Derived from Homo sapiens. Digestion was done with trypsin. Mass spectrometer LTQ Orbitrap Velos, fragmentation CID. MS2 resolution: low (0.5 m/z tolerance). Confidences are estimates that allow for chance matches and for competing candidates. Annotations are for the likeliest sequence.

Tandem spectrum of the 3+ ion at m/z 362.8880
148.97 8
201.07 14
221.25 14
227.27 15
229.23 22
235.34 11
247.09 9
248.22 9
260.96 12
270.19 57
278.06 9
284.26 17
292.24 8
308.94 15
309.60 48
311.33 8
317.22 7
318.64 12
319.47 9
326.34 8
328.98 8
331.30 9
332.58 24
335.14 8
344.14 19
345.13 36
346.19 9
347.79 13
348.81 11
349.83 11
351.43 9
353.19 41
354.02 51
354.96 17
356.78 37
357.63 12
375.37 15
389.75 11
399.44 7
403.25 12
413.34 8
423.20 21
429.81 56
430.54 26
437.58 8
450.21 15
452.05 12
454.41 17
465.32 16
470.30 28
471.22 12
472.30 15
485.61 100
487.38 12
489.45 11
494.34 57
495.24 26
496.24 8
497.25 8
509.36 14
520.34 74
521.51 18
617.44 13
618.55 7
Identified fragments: {"y3": 423.20, "y4": 520.34, "y4++": 260.96, "y5": 617.44, "y5++": 309.60, "y7++": 429.81, "y8++": 494.34, "b2": 229.23, "b4": 470.30, "b5++": 284.26, "b4 isotope": 471.22, "y4 isotope": 521.51}
Best candidate: VEKLPPLYK - 99%
Mods: none
Error: -5.8 ppm
Matched intensity: 30%
Cleavages seen: 5 of 8
Protein match: Glutamine and serine-rich protein 1 (QSER1, Q2KHR3)
Residues: 366-374
Species: Homo sapiens
Precursor neutral mass: 1085.642 Da
Residues the ladder does not order: K3-L4, L7-K9